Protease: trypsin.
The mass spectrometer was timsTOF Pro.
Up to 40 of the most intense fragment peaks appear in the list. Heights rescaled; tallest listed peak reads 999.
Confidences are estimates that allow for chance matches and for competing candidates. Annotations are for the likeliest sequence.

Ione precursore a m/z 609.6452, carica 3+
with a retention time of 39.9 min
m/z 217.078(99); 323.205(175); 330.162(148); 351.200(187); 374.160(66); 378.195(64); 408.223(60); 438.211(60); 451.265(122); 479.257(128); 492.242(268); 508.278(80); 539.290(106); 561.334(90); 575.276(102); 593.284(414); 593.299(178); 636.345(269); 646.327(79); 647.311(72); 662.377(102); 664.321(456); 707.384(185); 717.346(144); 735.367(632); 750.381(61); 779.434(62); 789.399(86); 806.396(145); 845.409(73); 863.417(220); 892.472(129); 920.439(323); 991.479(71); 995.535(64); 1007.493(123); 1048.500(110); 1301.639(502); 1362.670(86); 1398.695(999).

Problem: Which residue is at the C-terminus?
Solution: Residue: lysine (K).

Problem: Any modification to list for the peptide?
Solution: Modifications to report: none.

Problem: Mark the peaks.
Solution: b3 at 330.16, internal VPPG at 351.20, y4 at 378.20, internal PPGVG at 408.22, internal PPGVGA at 479.26, y6 at 492.24, b5-H2O at 508.28, y7-H2O at 575.28, y7 at 593.28, y8 at 664.32, y9-H2O at 717.35, y9 at 735.37, b8 at 779.43, y10 at 806.40, y11-H2O at 845.41, y11 at 863.42, y12 at 920.44, y13 at 991.48, y14 at 1048.50, y17 at 1301.64, y18 at 1398.70

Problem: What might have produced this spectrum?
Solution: SEIVPPGVGAGGAAATGGSGSK
Confidence in the match: 0.99
Further peaks fit a co-eluting peptide: VLDTETSLVSR/2 at m/z 610.33, with y5 at 561.33, y6 at 662.38, y8 at 892.47, y9 at 1007.49